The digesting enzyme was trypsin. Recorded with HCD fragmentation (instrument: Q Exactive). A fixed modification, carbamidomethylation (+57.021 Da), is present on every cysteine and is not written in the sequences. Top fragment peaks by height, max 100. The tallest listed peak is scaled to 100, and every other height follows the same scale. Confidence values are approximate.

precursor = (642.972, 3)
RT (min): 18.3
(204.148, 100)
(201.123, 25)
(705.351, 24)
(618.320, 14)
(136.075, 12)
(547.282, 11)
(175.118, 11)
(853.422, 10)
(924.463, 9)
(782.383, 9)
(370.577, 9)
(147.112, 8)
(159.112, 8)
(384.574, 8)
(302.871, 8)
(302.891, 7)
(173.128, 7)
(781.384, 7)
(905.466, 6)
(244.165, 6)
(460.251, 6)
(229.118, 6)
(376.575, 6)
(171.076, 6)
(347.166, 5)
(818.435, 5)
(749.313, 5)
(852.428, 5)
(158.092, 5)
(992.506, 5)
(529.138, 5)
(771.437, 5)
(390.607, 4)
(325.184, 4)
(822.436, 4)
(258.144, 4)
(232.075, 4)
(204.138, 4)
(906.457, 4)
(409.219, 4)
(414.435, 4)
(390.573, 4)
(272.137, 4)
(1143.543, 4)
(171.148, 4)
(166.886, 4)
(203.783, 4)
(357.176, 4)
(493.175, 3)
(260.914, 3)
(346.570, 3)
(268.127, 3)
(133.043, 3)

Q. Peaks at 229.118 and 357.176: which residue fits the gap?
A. Difference 128.058, in line with glutamine (Q) (residue mass 128.059).

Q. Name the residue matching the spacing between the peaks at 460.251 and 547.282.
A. The difference is 87.031, which corresponds to serine (S), residue mass 87.032.

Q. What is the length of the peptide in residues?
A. It contains 18 residues.

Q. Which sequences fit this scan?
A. DIQM(ox)TQTTSSLSASLGDR [0.99]

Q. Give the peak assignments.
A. y(1)-NH3 (158.09); y(1) (175.12); a(2) (201.12); b(2) (229.12); internal SLG (258.14); y(2)-H2O (272.14); y(3) (347.17); b(3) (357.18); y(4) (460.25); y(5) (547.28); y(6) (618.32); y(7) (705.35); y(8) (818.44); y(9) (905.47); y(10) (992.51)

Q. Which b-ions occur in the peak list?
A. b2 and b3.

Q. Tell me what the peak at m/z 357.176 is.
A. m/z 357.176 is identified as b(3), representing the first 3 residues (DIQ), charge 1+.